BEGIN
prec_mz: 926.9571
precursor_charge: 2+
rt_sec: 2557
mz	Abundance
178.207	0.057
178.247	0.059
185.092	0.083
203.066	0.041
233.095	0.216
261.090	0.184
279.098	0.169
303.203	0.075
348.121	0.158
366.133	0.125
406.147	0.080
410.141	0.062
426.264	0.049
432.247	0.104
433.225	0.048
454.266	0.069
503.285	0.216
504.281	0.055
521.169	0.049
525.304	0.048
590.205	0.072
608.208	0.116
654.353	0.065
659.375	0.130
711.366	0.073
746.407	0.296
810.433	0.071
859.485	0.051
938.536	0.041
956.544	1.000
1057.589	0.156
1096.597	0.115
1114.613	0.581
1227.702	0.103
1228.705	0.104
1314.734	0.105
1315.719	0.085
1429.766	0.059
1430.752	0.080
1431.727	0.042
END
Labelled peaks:
203.066	int(N(+0.98)S)
233.095	a2
261.090	b2
279.098	int(YN(+0.98))
303.203	y3
348.121	int(YN(+0.98)S-H2O)
366.133	int(YN(+0.98)S)
406.147	b3-H2O
410.141	int(MYN(+0.98))
432.247	y4
454.266	int(PISGV)
503.285	y5
521.169	b4-H2O
525.304	int(PISGVA)
608.208	b5-H2O
659.375	y7
746.407	y8
859.485	y9
938.536	y10-H2O
956.544	y10
1057.589	y11
1096.597	y12-H2O
1114.613	y12
1227.702	y13
1228.705	y13 13C
1314.734	y14
1429.766	y15
Ranking:
  EMYN(+0.98)SLGTPISGVAEGVK - 98%
Chemical formula: C80H129N19O29S; Bonds covered: 13 of 17; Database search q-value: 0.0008; Protein match: Allophycocyanin alpha chain (apcA, P59856); Position in protein: 114-131; Precursor neutral mass: 1851.900 Da

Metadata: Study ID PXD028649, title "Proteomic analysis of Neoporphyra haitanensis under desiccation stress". Sample: Pyropia haitanensis. Conditions of this sample: material: thalli; treatment: desiccation to 5% relative water content. Enzyme used for proteolysis: trypsin. The spectra come from Orbitrap Fusion Lumos, and fragmentation was by HCD.